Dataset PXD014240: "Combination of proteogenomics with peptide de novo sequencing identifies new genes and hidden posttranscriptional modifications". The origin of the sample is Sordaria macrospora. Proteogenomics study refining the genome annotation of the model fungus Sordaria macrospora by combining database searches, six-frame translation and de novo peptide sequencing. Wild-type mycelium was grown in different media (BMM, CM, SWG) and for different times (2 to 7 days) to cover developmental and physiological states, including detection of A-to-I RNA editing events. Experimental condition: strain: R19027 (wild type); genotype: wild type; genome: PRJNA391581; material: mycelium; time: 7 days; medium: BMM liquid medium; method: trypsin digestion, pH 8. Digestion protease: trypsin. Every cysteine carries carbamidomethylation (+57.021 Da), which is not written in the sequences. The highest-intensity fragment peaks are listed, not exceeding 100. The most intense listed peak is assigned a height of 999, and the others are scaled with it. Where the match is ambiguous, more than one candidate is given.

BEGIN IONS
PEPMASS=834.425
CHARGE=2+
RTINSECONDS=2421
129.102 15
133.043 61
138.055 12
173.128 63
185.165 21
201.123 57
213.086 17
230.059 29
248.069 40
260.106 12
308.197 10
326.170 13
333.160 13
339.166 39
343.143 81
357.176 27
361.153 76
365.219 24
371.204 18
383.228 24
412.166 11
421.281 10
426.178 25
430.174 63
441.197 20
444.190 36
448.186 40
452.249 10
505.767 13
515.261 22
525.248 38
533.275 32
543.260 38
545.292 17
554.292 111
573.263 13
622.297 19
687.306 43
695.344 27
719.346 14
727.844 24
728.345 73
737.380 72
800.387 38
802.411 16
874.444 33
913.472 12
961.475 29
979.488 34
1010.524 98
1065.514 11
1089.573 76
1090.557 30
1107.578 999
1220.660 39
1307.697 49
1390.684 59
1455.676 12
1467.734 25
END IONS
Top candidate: TVCSLPPIINSDHSK
Posterior probability: 99%
Alternatives: n/a
Modified residues: only the fixed ones
Formula: C71H118N20O24S
Share of listed intensity explained: 73%
Backbone bonds with an ion: 10 of 14
Residues the ladder does not order: T1-V2, S11-D12, H13-K15
Fragment annotation: 371.20 is y3 +HSK, 573.26 is y5 +SD, 687.31 is y6 +N, 800.39 is y7 +I, 913.47 is y8 +I, 1010.52 is y9 +P, 505.77 is y9²⁺, 1107.58 is y10 +P, 554.29 is y10²⁺, 1220.66 is y11 +L, 1307.70 is y12 +S, 1467.73 is y13 +C, 201.12 is b2 +TV, 361.15 is b3 +C, 448.19 is b4 +S, 129.10 is y1-H2O, 1089.57 is y10-H2O, 1090.56 is y10-NH3, 545.29 is y10-H2O²⁺, 343.14 is b3-H2O, 430.17 is b4-H2O, 543.26 is b5-H2O, 173.13 is a2, 333.16 is a3, 230.06 is CS-H2O internal, 248.07 is CS internal, 260.11 is VC internal, 308.20 is LPP internal, 421.28 is LPPI internal, 133.04 is immonium C(cam)